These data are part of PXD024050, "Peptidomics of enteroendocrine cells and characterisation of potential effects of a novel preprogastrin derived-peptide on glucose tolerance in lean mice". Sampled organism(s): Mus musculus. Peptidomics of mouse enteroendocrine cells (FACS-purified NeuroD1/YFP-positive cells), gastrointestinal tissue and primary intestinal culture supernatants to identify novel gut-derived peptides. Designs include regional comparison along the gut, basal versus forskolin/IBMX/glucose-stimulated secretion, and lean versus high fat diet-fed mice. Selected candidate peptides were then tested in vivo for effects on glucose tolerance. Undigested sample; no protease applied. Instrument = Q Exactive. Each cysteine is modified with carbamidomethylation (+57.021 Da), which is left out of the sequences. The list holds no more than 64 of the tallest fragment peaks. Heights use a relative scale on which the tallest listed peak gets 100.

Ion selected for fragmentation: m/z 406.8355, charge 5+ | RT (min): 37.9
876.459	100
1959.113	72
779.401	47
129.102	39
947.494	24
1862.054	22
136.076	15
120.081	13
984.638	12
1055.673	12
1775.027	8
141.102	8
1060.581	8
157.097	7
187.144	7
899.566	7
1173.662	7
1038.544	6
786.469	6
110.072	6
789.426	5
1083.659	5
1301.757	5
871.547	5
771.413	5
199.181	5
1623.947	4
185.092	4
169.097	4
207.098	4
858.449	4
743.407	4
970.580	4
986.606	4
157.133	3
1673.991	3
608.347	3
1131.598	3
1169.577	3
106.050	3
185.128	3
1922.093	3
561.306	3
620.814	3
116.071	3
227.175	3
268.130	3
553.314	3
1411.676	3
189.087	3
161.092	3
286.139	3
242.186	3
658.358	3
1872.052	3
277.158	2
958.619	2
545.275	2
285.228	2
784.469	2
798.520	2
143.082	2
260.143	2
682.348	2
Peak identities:
- 106.050: y1+
- 553.314: y4+
- 277.158: y4++
- 682.348: y5+
- 779.401: y6+
- 876.459: y7+
- 947.494: y8+
- 1060.581: y9+
- 1173.662: y10+
- 1301.757: y11+
- 1673.991: y14+
- 1775.027: y15+
- 1862.054: y16+
- 1959.113: y17+
- 169.097: b2+
- 970.580: b9+
- 1083.659: b10+
- 858.449: y7-H2O+
- 141.102: a2+
- 157.097: int(PS-CO)
- 157.133: int(IA-CO)
- 161.092: int(ST-CO)
- 185.092: int(PS)
- 185.128: int(IA)
- 189.087: int(ST)
- 199.181: int(II-CO)
- 227.175: int(II)
- 242.186: int(KI)
- 260.143: int(MK)
- 268.130: int(PST-H2O)
- 286.139: int(PST)
- 545.275: int(PSTMK)
- 608.347: int(PPERK)
- 658.358: int(PSTMKI)
- 771.413: int(PPERKY)
- 136.076: immonium Y
Matches:
#1 APSTMKIKIIAPPERKYS [99%]
Monoisotopic mass: 2029.1394 Da; Error: +0.8 ppm; Intensity explained: 70%; Measured neutral mass: 2029.141 Da; Order not fixed by the main ion series: M5-I7, R15-Y17